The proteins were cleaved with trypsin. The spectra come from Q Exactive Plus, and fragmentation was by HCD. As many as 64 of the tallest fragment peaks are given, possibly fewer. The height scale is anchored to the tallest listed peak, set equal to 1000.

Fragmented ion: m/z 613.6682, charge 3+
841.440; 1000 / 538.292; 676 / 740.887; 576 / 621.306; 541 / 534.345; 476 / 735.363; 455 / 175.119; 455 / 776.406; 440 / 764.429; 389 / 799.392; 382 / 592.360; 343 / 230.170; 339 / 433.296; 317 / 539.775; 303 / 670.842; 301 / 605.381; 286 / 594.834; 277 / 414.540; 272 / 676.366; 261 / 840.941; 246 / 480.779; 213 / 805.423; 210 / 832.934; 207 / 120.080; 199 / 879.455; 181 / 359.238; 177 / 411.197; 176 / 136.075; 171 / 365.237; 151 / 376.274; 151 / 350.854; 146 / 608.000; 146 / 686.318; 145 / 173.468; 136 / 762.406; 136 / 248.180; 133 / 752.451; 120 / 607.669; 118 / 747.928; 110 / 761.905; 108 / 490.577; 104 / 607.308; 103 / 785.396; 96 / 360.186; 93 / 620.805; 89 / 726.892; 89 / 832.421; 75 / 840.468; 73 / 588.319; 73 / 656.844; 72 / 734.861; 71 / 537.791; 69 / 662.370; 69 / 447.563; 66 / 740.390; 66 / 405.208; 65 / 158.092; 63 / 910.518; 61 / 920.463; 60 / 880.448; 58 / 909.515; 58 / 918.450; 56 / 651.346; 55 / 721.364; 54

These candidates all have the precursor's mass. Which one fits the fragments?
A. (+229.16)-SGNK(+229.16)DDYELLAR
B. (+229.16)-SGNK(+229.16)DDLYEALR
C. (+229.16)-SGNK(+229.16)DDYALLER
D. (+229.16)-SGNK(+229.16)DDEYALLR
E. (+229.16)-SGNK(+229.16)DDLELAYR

Option B.

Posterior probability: 0.99
Annotated peaks:
136.075	Y immonium
158.092	y1-NH3
175.119	y1
230.170	cleaved tag
359.238	y3
480.779	b5++
538.292	b6++
588.319	int. K(+229.16)DD
594.834	b7++
607.669	p-H2O+++
608.000	p-NH3+++
651.346	y5
676.366	b8++
740.887	b9++
761.905	y11++
762.406	y11++ 13C
764.429	y6
776.406	b10++
879.455	y7